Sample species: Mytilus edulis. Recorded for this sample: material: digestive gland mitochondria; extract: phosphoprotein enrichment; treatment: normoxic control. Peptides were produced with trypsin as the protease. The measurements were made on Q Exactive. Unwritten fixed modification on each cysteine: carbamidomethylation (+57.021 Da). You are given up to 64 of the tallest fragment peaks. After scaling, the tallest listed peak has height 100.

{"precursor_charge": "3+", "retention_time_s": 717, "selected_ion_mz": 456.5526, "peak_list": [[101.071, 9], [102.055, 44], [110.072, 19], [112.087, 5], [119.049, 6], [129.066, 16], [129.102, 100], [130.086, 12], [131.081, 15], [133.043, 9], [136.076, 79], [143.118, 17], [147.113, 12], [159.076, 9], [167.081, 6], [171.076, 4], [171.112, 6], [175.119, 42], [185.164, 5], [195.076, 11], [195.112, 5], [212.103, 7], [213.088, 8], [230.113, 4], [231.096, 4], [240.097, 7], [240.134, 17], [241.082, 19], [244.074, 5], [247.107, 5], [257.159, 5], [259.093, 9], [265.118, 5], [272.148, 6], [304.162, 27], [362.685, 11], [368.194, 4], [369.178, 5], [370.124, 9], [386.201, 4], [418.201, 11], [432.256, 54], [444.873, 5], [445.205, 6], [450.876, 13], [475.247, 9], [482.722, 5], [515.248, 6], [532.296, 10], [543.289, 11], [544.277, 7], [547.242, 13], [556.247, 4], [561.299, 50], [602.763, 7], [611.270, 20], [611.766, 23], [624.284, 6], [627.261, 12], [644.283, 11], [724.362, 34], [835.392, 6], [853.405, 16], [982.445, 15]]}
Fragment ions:
Y immonium 136.076
y3 432.256
y4 561.299
E immonium 102.055
y1 175.119
y5 724.362
y2 304.162
y9-NH3²⁺ 611.766
y9-H2O²⁺ 611.270
EE-H2O internal 241.082
b2-NH3 240.134
y6 853.405
y7 982.445
precursor-NH3³⁺ 450.876
y8-H2O²⁺ 547.242
b5-NH3 627.261
y4-H2O 543.289
b5 644.283
y5²⁺ 362.685
y6-H2O²⁺ 418.201
Q immonium 101.071
EE internal 259.093
y4-NH3 544.277
y6-H2O 835.392
y4-H2O²⁺ 272.148
b4 515.248
R-NH3 immonium 112.087
y7-H2O²⁺ 482.722
b3-NH3 369.178
b2 257.159
y8²⁺ 556.247
EE-CO internal 231.096
b3 386.201
b3-H2O 368.194
Candidate: KQEEEYEKER - firm, 99%
Elemental formula: C57H90N16O23
Mass error: -0.4 ppm
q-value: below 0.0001